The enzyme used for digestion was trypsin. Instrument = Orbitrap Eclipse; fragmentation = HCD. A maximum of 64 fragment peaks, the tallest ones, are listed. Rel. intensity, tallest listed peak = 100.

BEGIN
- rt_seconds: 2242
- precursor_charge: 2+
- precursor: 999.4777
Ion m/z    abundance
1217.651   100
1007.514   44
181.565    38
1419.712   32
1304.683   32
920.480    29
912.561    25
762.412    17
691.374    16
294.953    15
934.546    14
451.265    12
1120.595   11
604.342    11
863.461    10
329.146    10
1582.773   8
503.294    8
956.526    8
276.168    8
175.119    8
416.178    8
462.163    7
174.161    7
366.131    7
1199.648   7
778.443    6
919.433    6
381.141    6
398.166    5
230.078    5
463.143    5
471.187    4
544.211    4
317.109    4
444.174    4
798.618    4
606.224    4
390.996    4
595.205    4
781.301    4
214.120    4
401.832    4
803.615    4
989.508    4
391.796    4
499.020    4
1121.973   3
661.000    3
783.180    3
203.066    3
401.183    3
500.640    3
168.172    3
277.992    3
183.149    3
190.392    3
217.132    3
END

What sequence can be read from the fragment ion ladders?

The precursor at m/z 999.4777, charge 2+, has a neutral mass of 1996.941 Da.

y ladder from the C-terminus, baseline water + proton = 19.018:
y1 175.119: +156.101 = R
y2 276.168: +101.049 = T
y4 503.294: +227.126 = possibly A + R, or L/I + N, or Q + V (order not shown)
y5 604.342: +101.048 = T
y6 691.374: +87.032 = S
y7 762.412: +71.038 = A
y8 863.461: +101.049 = T
y9 920.480: +57.019 = G
y10 1007.514: +87.034 = S
y11 1120.595: +113.081 = L/I
y12 1217.651: +97.056 = P
y13 1304.683: +87.032 = S
y14 1419.712: +115.029 = D
y15 1582.773: +163.061 = Y
The whole peptide (MH+) lies 415.18 above the last y ion, matching a gap (residues unknown)

b ions read from the N-terminal end; the starting point is a proton (1.007):
b2 214.120: +213.113 = possibly G + R, or N + V (order not shown)
b3 329.146: +115.026 = D
b4 416.178: +87.032 = S
b ion 781.301: +365.123 = a gap (residues unknown)

What the steps support is [213.113 Da]DSYDSPLSGTAST[227.126 Da]TR; they leave the rest open. Mass does not tell L from I, so L stands for either.

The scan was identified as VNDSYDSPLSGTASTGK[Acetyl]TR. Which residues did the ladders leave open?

213.113 Da is VN, whose residues add up to 213.111.
227.126 Da is GK[Acetyl], whose residues add up to 227.127.
Its calculated mass is 1996.934 Da, and the precursor gives 1996.941.

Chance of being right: 99%
Assignments: 175.119 is y(1)+ | 203.066 is int DS | 214.120 is b(2)+ | 230.078 is int ND | 276.168 is y(2)+ | 317.109 is int NDS | 329.146 is b(3)+ | 366.131 is int DSY | 398.166 is b(4)-H2O+ | 416.178 is b(4)+ | 503.294 is y(4)+ | 604.342 is y(5)+ | 691.374 is y(6)+ | 762.412 is y(7)+ | 781.301 is b(7)+ | 863.461 is y(8)+ | 920.480 is y(9)+ | 989.508 is y(10)-H2O+ | 1007.514 is y(10)+ | 1120.595 is y(11)+ | 1199.648 is y(12)-H2O+ | 1217.651 is y(12)+ | 1304.683 is y(13)+ | 1419.712 is y(14)+ | 1582.773 is y(15)+